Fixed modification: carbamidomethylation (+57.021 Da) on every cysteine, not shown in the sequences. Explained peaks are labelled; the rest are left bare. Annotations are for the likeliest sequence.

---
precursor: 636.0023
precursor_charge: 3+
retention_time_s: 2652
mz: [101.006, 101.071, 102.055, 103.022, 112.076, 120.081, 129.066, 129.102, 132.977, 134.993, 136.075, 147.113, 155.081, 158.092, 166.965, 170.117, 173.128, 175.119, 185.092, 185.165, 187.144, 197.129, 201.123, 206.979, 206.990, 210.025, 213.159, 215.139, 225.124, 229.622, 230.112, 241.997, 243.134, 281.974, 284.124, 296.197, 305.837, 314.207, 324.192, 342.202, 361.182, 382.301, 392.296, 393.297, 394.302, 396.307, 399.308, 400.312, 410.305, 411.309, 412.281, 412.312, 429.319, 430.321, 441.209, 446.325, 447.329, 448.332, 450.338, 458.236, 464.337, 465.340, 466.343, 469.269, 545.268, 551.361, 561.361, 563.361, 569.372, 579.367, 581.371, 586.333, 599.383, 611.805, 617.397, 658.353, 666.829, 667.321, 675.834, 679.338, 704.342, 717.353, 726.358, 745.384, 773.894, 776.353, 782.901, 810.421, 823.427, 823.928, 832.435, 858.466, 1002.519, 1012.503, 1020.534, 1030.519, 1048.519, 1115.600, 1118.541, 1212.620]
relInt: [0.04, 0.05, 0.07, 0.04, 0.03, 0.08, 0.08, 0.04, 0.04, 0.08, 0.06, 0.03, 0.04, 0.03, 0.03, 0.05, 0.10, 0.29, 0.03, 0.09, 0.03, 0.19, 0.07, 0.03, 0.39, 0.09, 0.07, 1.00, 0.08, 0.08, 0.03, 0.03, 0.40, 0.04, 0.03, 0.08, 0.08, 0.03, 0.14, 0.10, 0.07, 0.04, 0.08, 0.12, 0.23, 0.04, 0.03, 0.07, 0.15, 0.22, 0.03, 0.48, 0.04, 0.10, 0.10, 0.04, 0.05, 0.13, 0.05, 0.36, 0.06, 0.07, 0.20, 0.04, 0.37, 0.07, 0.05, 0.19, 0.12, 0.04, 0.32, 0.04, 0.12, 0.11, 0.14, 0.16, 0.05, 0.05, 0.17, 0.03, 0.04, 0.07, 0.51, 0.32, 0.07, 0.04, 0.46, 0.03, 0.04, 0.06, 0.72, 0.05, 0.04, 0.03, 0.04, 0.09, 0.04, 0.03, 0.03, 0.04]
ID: no peptide assigned

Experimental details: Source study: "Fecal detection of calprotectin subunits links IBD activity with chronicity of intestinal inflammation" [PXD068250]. Sampled organism(s): Homo sapiens. The digesting enzyme was trypsin. The fragmentation method was HCD, and the measurements were made on Orbitrap Eclipse.